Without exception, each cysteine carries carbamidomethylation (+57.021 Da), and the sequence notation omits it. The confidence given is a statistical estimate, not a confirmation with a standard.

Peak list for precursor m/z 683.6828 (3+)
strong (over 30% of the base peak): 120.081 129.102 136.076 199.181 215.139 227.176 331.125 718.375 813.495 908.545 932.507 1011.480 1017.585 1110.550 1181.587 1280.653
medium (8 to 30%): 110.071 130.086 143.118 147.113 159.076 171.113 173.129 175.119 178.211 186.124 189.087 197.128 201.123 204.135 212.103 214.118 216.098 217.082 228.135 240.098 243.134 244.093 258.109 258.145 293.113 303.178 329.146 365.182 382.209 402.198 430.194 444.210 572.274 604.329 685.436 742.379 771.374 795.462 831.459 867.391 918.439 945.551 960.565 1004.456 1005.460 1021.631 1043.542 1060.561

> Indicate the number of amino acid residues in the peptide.
It has 18 residues.

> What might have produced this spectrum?
IGPNIEM[Oxidation]FAQTINTDIQK (almost certain, 99%)

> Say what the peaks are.
imm. F at 120.08, y1-18 at 129.10, y1-17 at 130.09, a2 at 143.12, y1 at 147.11, b2 at 171.11, y2-17 at 258.15, int. NTD at 331.13, b4-17 at 365.18, b4 at 382.21, int. INTD at 444.21, y5 at 604.33, y6 at 718.38, b7 at 771.37, y7 at 831.46, b8 at 918.44, y8 at 932.51, y9-17 at 1043.54, y9 at 1060.56

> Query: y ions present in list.
y1, y5, y6, y7, y8 and y9.

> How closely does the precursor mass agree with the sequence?
Error in ppm: +0.8 (calculated m/z 683.6822).